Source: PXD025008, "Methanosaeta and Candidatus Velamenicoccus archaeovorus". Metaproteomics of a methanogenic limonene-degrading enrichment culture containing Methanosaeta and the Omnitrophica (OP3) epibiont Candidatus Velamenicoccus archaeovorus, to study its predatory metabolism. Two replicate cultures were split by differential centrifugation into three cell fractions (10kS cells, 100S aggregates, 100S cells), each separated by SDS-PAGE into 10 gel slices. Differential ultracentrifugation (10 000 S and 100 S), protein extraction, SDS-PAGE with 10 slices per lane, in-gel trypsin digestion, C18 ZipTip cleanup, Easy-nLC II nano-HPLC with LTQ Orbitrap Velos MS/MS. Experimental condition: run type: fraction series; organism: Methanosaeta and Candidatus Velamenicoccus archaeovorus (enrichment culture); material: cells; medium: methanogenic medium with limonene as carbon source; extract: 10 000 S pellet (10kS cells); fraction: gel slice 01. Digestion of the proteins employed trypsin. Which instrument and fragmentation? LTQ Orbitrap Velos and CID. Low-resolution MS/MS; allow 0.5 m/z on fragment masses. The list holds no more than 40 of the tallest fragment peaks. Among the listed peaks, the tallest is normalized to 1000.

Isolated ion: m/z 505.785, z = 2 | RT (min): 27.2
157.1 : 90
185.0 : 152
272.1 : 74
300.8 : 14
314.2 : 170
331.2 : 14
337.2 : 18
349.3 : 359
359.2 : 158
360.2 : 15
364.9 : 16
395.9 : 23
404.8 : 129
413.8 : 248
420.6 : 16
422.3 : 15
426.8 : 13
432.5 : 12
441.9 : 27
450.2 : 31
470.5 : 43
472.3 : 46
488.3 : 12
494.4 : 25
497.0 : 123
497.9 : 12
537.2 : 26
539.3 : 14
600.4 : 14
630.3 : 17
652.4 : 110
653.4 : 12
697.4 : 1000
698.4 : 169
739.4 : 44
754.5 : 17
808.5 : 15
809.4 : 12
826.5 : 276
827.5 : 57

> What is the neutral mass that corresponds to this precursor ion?
1009.555 Da, calculated as (m/z − 1.00728) × 2.

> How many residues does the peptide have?
The peptide is 9 residues long.

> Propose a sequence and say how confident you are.
AIEPQLSPR
Probability: 99%

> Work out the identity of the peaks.
157.1 = a2 or y1-H2O; 185.0 = b2; 272.1 = y2; 314.2 = b3; 349.3 = y6 2+; 359.2 = y3; 360.2 = y3 13C; 404.8 = y7-H2O 2+; 413.8 = y7 2+; 470.5 = y8 2+; 472.3 = y4; 497.0 = precursor-H2O 2+; 539.3 = b5; 652.4 = b6; 653.4 = b6 13C; 697.4 = y6; 698.4 = y6 13C; 739.4 = b7; 826.5 = y7; 827.5 = y7 13C